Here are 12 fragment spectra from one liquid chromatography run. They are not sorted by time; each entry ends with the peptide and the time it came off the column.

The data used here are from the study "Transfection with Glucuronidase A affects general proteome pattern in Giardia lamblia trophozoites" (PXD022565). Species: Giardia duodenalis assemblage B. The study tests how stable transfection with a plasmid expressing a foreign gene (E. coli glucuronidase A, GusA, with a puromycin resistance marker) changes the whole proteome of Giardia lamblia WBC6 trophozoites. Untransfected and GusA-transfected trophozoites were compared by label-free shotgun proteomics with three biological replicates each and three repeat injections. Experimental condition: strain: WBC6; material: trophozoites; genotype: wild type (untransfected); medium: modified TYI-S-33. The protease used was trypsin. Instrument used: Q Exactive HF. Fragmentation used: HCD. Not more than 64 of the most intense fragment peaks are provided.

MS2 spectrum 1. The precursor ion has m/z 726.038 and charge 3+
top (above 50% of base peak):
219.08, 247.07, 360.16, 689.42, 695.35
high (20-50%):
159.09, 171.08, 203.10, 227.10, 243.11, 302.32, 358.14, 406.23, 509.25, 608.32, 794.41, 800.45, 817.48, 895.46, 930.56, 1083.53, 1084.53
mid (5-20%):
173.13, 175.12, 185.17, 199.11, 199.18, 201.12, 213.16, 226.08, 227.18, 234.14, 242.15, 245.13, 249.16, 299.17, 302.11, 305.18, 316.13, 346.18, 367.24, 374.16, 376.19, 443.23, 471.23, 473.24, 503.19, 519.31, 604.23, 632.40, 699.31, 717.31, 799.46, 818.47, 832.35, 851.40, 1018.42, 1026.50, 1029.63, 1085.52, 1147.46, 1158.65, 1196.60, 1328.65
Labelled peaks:
* 159.09 = Imm-W
* 226.08 = b2-NH3
* 234.14 = y2
* 243.11 = b2
* 299.17 = int. LQG
* 305.18 = y3
* 406.23 = y4
* 503.19 = b4
* 519.31 = y5
* 604.23 = b5
* 632.40 = y6
* 689.42 = y7
* 699.31 = b6-H2O
* 717.31 = b6
* 799.46 = y8-H2O
* 800.45 = y8-NH3
* 817.48 = y8
* 832.35 = b7
* 930.56 = y9
* 1018.42 = b8
* 1029.63 = y10
* 1147.46 = b9
Putative IDs:
1. NQMETLDWEVLQGLITASK - 0.99
Further peaks fit a co-eluting peptide: DMIIFPEMIGMTVSVYNGR/3 at m/z 725.02, with y1 175.12, b2 247.07, y3 346.18, b3 360.16, b4 473.24, y4 509.25, y5 608.32, y6 695.35, y7 794.41, y8 895.46, y9 1026.50, y10 1083.53
RT (min): 64.7

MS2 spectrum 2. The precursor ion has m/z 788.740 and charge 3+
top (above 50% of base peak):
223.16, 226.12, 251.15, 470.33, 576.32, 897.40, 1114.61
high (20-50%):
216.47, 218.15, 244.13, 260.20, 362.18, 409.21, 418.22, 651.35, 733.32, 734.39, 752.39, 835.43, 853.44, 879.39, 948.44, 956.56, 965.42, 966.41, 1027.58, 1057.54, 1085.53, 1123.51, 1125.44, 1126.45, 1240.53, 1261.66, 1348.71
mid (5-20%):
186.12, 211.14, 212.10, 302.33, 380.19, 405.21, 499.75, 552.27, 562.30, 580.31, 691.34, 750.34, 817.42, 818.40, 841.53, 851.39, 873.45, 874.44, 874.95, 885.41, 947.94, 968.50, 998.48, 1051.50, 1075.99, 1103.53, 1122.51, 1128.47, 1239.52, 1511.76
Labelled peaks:
* 211.14 = int. PL
* 223.16 = a2
* 251.15 = b2
* 260.20 = y2
* 362.18 = b3-H2O
* 380.19 = b3
* 418.22 = b8-H2O++
* 470.33 = y4
* 499.75 = b9-H2O++
* 552.27 = b10++
* 562.30 = b5-H2O
* 580.31 = b5
* 651.35 = b6
* 734.39 = b7-H2O
* 752.39 = b7
* 835.43 = b8-H2O
* 853.44 = b8
* 947.94 = b17++
* 948.44 = b17++ 13C
* 998.48 = b9-H2O
* 1027.58 = y9
* 1057.54 = y19++
* 1085.53 = b10-H2O
* 1103.53 = b10
* 1114.61 = y10
* 1261.66 = y11
* 1348.71 = y12
* 1511.76 = y13
Putative IDs:
1. HLESIATTYSFSADNKEPLIK - 0.99
RT (min): 37.9

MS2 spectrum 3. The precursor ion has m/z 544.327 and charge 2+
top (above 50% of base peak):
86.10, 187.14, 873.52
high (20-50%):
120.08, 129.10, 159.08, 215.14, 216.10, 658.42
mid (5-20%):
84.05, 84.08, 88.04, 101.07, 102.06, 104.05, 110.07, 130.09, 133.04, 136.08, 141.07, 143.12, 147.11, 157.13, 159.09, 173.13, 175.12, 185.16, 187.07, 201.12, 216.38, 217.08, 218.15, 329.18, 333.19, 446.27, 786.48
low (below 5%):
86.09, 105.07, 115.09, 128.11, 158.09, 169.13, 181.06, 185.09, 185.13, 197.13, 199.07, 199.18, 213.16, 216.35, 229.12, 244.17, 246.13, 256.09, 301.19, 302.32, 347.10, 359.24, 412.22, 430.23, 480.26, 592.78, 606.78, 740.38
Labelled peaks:
* 84.05 = Imm-Q-NH3
* 86.10 = Imm-L/I
* 101.07 = Imm-Q
* 141.07 = int. SA-H2O
* 157.13 = int. AL-CO
* 158.09 = y1-NH3
* 159.08 = int. SA
* 173.13 = int. LS-CO
* 175.12 = y1
* 185.13 = int. AL
* 185.16 = int. IV-CO
* 187.14 = a2
* 197.13 = b2-H2O
* 201.12 = int. LS
* 213.16 = int. IV
* 215.14 = b2
* 216.10 = int. SQ
* 329.18 = int. LSQ
* 359.24 = y3
* 412.22 = b4-H2O
* 430.23 = b4
* 446.27 = y4
* 658.42 = y6
* 786.48 = y7
* 873.52 = y8
Putative IDs:
1. TLSQIVSALR - 0.99
RT (min): 42.8

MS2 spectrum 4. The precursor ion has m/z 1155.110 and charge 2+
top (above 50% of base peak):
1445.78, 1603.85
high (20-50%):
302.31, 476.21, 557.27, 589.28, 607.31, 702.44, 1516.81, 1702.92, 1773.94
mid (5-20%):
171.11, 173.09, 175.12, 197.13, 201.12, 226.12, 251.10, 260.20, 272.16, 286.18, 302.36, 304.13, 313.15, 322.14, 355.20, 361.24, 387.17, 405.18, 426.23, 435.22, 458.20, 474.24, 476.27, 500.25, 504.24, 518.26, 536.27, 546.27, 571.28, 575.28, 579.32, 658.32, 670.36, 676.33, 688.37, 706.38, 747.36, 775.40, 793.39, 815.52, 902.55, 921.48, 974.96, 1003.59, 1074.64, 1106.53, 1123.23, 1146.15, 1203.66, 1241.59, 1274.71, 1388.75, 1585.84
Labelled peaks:
* 171.11 = int. AV
* 173.09 = b2
* 201.12 = int. LS
* 251.10 = int. SY
* 260.20 = y2
* 272.16 = int. ALS
* 286.18 = b3
* 304.13 = int. SYA-H2O
* 322.14 = int. SYA
* 355.20 = b4-H2O
* 361.24 = y3
* 435.22 = int. ALSY
* 476.27 = y4
* 518.26 = b5-H2O
* 536.27 = b5
* 607.31 = b6
* 688.37 = b7-H2O
* 702.44 = y6
* 706.38 = b7
* 775.40 = b8-H2O
* 793.39 = b8
* 815.52 = y7
* 902.55 = y8
* 921.48 = b10
* 1003.59 = y9
* 1074.64 = y10
* 1106.53 = b12
* 1203.66 = y11
* 1274.71 = y12
* 1388.75 = y13
* 1445.78 = y14
* 1516.81 = y15
* 1585.84 = y16-H2O
* 1603.85 = y16
* 1702.92 = y17
* 1773.94 = y18
Putative IDs:
1. TALSYAVSAGNAEATSLLLDTLK - 0.99
RT (min): 61.3

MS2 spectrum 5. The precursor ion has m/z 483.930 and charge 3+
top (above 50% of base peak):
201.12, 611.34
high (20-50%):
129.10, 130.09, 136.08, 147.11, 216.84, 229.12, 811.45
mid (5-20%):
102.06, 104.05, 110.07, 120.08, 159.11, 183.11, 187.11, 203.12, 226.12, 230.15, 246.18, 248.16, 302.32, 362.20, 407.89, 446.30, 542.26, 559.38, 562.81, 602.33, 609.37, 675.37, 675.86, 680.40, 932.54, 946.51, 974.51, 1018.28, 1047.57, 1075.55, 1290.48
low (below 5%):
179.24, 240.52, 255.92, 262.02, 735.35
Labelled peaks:
* 102.06 = Imm-E
* 104.05 = Imm-M
* 129.10 = y1-H2O
* 130.09 = y1-NH3
* 136.08 = Imm-Y
* 147.11 = y1
* 201.12 = a2
* 229.12 = b2
* 230.15 = y2-H2O
* 248.16 = y2
* 407.89 = y10+++
* 542.26 = y4
* 562.81 = y9++
* 602.33 = y10-H2O++
* 611.34 = y10++
* 675.86 = y11++
* 680.40 = int. PLRLEA
Putative IDs:
1. VEPLRLEAMYTK - 0.99
RT (min): 35.4

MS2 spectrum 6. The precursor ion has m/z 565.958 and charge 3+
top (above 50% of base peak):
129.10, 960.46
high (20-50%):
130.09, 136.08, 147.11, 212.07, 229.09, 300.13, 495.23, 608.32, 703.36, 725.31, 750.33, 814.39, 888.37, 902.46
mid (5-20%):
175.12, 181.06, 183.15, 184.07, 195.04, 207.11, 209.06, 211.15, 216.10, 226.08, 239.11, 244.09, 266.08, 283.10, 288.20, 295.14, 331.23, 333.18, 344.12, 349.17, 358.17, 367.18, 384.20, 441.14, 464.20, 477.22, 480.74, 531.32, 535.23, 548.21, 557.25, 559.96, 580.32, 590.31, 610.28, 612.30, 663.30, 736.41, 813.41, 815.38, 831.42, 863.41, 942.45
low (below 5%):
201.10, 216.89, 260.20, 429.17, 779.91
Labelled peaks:
* 129.10 = y1-H2O
* 130.09 = y1-NH3
* 147.11 = y1
* 239.11 = b2
* 349.17 = y3
* 358.17 = int. TQQ
* 464.20 = y4
* 477.22 = b4-H2O
* 480.74 = y9++
* 495.23 = b4
* 535.23 = y5
* 559.96 = precursor-H2O+++
* 580.32 = a5
* 590.31 = b5-H2O
* 608.32 = b5
* 612.30 = int. PLSQAD
* 663.30 = y6
* 736.41 = b6
* 750.33 = y7
* 779.91 = y14++
* 863.41 = y8
* 942.45 = y9-H2O
* 960.46 = y9
Putative IDs:
1. HTQQIKPLSQADSDK - 0.99
Further peaks fit a co-eluting peptide: NNAQGDAEALK/2 at m/z 565.78, with b2 229.09, y2 260.20, b3 300.13, y3 331.23, y5 531.32, y7 703.36, y8 831.42, y9 902.46
RT (min): 15.3

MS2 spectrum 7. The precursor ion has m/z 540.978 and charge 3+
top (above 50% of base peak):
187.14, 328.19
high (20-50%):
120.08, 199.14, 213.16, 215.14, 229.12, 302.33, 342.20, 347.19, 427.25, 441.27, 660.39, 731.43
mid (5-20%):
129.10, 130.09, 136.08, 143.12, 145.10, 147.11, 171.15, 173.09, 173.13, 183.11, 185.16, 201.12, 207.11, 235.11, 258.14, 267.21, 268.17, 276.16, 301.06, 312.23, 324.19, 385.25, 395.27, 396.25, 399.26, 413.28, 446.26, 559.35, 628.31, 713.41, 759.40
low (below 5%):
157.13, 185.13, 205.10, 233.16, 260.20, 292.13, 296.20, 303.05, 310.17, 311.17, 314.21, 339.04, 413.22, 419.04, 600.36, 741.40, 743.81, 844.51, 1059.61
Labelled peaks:
* 120.08 = Imm-F
* 129.10 = y1-H2O
* 130.09 = y1-NH3
* 147.11 = y1
* 187.14 = a2
* 215.14 = b2
* 258.14 = y2-H2O
* 276.16 = y2
* 292.13 = int. SFG
* 296.20 = int. LLS-H2O
* 314.21 = int. LLS
* 347.19 = y3
* 385.25 = int. ATLV
* 399.26 = int. IATL
* 446.26 = y4
* 559.35 = y5
* 660.39 = y6
* 731.43 = y7
* 759.40 = b8-H2O
* 1059.61 = y11
Putative IDs:
1. TLLSFGASIATLVAEK - 0.99
RT (min): 61.7

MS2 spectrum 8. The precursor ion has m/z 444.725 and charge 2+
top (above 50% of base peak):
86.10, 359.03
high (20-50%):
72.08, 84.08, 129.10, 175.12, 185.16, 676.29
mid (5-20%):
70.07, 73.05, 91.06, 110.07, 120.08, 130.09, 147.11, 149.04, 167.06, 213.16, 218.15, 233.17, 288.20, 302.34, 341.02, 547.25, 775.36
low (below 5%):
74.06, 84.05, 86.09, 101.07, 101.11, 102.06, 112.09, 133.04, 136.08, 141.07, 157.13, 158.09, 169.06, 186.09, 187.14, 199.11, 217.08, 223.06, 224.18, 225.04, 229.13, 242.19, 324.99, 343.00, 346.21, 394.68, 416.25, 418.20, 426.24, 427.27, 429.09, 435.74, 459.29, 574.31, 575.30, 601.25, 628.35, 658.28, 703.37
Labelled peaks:
* 72.08 = Imm-V
* 84.05 = Imm-E-H2O
* 86.10 = Imm-L/I
* 102.06 = Imm-E
* 112.09 = Imm-R-NH3
* 158.09 = y1-NH3
* 175.12 = y1
* 185.16 = a2
* 213.16 = b2
* 418.20 = y3
* 547.25 = y4
* 658.28 = y5-H2O
* 676.29 = y5
* 775.36 = y6
Putative IDs:
1. IVEENER - 0.99
RT (min): 12.4

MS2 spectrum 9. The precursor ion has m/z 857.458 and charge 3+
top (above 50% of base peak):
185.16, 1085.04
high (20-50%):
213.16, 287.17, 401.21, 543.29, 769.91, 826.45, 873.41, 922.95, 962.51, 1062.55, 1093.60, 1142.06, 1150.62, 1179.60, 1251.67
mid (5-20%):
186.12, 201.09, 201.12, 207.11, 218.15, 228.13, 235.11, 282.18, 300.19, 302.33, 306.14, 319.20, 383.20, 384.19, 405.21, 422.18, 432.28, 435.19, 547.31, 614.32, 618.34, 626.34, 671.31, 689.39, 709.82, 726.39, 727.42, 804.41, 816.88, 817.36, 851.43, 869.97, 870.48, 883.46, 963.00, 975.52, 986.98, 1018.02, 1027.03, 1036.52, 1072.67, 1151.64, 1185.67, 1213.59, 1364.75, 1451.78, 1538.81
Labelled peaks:
* 185.16 = a2
* 201.09 = int. AE
* 201.12 = y2-NH3
* 207.11 = int. SF-CO
* 213.16 = b2
* 218.15 = y2
* 235.11 = int. SF
* 282.18 = b3-H2O
* 300.19 = b3
* 306.14 = int. SFA
* 319.20 = y3
* 405.21 = y8-NH3++
* 432.28 = y4
* 435.19 = int. SFAE
* 547.31 = y5
* 618.34 = y6
* 626.34 = y13++
* 689.39 = y7
* 726.39 = y15++
* 769.91 = y16++
* 826.45 = y8
* 869.97 = y18++
* 883.46 = y9
* 962.51 = y20++
* 1018.02 = y21-H2O++
* 1027.03 = y21++
* 1062.55 = y22++
* 1093.60 = y11
* 1150.62 = y12
* 1179.60 = y24++
* 1251.67 = y13
* 1364.75 = y14
* 1451.78 = y15
* 1538.81 = y16
Putative IDs:
1. IVSFAEGQSLSSITGPLGHAADITAK - 0.90
RT (min): 48.3

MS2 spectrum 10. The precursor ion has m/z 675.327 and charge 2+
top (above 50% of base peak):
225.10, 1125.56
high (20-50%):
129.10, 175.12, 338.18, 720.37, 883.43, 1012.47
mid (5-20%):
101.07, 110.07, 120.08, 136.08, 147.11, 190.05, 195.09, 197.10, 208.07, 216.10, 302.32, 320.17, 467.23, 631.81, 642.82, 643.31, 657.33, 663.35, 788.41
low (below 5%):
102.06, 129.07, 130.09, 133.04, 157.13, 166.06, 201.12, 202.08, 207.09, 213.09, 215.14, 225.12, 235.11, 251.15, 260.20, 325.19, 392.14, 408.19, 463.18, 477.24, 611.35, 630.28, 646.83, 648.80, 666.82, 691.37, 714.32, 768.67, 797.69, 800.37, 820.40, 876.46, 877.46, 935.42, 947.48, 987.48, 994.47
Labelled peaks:
* 102.06 = Imm-E
* 110.07 = Imm-H
* 136.08 = Imm-Y
* 175.12 = y1
* 197.10 = a2
* 207.09 = b2-H2O
* 225.10 = b2
* 251.15 = int. HL
* 320.17 = b3-H2O
* 338.18 = b3
* 467.23 = b4
* 630.28 = b5
* 631.81 = y10++
* 663.35 = y5
* 720.37 = y6
* 883.43 = b8
* 994.47 = y8-H2O
* 1012.47 = y8
* 1125.56 = y9
Putative IDs:
1. SHLEYGPVYER - 0.99
RT (min): 24.2

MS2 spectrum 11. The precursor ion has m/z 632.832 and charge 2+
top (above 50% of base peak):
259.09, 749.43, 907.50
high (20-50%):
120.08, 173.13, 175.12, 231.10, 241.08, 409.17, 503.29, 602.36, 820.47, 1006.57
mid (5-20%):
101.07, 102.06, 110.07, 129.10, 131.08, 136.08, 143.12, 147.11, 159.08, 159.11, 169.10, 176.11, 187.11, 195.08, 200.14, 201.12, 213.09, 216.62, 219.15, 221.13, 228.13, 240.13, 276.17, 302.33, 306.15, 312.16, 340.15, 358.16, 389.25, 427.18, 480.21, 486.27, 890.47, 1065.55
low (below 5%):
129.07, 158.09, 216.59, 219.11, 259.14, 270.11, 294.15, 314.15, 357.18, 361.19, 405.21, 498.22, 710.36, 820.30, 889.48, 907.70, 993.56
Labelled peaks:
* 102.06 = a1
* 120.08 = Imm-F
* 131.08 = int. SA-CO
* 158.09 = y1-NH3
* 159.08 = int. SA
* 159.11 = int. VS-CO
* 169.10 = int. VS-H2O
* 175.12 = y1
* 187.11 = int. VS
* 200.14 = int. NL-CO
* 219.11 = int. AF
* 228.13 = int. NL
* 231.10 = a2
* 241.08 = b2-H2O
* 259.09 = b2
* 259.14 = y2-NH3
* 276.17 = y2
* 306.15 = int. SAF
* 340.15 = b3-H2O
* 358.16 = b3
* 361.19 = int. FVN
* 389.25 = y3
* 405.21 = int. VSAF
* 427.18 = b4-H2O
* 486.27 = y4-NH3
* 498.22 = b5-H2O
* 503.29 = y4
* 602.36 = y5
* 749.43 = y6
* 820.47 = y7
* 890.47 = y8-NH3
* 907.50 = y8
* 1006.57 = y9
Putative IDs:
1. EEVSAFVNLTR - 0.99
RT (min): 38.5

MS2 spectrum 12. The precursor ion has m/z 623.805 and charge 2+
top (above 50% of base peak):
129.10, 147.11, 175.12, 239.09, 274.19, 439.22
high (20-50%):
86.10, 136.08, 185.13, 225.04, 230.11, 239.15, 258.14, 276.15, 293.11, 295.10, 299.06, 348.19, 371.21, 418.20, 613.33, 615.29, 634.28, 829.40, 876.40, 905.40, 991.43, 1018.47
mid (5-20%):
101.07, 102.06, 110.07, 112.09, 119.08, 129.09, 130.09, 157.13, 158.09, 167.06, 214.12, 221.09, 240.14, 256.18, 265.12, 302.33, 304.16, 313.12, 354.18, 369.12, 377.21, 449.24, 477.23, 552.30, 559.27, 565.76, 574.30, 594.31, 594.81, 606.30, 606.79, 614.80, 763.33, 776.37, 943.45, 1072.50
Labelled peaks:
* 86.10 = Imm-L/I
* 102.06 = Imm-E
* 112.09 = Imm-R-NH3
* 158.09 = y1-NH3
* 175.12 = y1
* 239.15 = b2-NH3
* 256.18 = b2
* 304.16 = y2
* 354.18 = b3-NH3
* 371.21 = b3
* 418.20 = y3
* 565.76 = y9-NH3++
* 613.33 = b5
* 614.80 = precursor-H2O++
* 615.29 = precursor-NH3++
* 634.28 = y5
* 763.33 = y6
* 829.40 = b7
* 876.40 = y7
* 943.45 = b8
* 991.43 = y8
* 1072.50 = b9
Putative IDs:
1. VRDLESENER - 0.99
RT (min): 13.2